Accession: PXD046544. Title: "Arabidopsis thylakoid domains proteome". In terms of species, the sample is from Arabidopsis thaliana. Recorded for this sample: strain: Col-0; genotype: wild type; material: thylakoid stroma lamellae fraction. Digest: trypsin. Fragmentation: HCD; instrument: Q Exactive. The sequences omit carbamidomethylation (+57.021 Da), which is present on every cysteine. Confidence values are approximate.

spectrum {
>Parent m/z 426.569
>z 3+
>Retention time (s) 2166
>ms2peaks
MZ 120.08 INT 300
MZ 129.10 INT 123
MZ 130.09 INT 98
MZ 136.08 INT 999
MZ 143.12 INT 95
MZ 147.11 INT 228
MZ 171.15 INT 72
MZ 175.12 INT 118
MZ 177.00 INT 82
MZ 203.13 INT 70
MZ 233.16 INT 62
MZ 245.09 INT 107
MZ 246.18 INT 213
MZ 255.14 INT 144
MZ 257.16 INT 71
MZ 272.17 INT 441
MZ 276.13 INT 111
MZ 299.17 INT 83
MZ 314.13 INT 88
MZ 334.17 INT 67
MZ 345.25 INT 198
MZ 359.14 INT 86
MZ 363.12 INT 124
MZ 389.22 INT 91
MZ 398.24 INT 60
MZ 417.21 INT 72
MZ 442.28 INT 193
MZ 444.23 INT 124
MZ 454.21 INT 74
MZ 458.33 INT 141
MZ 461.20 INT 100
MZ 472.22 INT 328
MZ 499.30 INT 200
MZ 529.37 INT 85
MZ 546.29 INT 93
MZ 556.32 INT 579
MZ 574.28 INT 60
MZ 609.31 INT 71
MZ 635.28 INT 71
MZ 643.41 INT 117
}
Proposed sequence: M[Oxidation]PNIYNALVVK
Confidence: 70%
Alternative assignments: other (prob. 30%)
Precursor neutral mass: 1276.685 Da
Peaks accounted for: 129.10 [y1-H2O], 130.09 [y1-NH3], 136.08 [immonium Y], 147.11 [y1], 245.09 [b2], 246.18 [y2], 299.17 [internal NAL], 345.25 [y3], 359.14 [b3], 398.24 [internal NALV], 444.23 [a4], 454.21 [b4-H2O], 458.33 [y4], 472.22 [b4], 529.37 [y5], 635.28 [b5], 643.41 [y6]